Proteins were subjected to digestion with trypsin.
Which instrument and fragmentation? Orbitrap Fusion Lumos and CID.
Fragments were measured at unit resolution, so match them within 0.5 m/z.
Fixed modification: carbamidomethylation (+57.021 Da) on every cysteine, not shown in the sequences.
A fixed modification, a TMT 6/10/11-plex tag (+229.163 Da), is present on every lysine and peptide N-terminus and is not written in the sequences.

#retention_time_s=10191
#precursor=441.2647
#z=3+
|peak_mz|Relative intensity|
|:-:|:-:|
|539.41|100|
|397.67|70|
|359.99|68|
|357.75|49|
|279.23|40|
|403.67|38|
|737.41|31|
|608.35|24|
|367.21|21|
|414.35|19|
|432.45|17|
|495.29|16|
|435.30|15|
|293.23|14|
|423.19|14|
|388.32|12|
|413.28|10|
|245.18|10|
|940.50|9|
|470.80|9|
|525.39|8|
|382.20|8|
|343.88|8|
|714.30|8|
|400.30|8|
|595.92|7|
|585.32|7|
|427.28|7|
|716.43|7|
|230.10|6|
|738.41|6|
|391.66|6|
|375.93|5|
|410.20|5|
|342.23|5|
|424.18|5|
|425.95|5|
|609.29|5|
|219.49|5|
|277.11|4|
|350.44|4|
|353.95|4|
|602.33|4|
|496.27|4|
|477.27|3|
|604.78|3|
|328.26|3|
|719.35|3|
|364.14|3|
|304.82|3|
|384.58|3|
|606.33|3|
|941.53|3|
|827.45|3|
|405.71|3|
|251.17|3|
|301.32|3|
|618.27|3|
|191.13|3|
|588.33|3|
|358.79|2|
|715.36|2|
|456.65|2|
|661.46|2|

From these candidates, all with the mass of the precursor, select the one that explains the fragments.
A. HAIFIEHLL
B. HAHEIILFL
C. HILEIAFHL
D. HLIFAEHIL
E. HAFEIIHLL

Best fit: E

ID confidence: almost certain, 99%
Assignments: b7(2+) (539.41), b8(3+) (397.67), b7(3+) (359.99), b4(2+) (357.75), y6 (737.41), y5 (608.35), b1 (367.21), b5(2+) (414.35), y4 (495.29), prec-18(3+) (435.30), b3(2+) (293.23), y2 (245.18), b6 (940.50), b6(2+) (470.80), y3 (382.20), b4 (714.30), b8(2+) (595.92), b3 (585.32), y6+i (738.41), a2 (410.20), y5+i (609.29), y4+i (496.27), y5(2+) (304.82), b6+i (941.53), b5 (827.45), b4+i (715.36)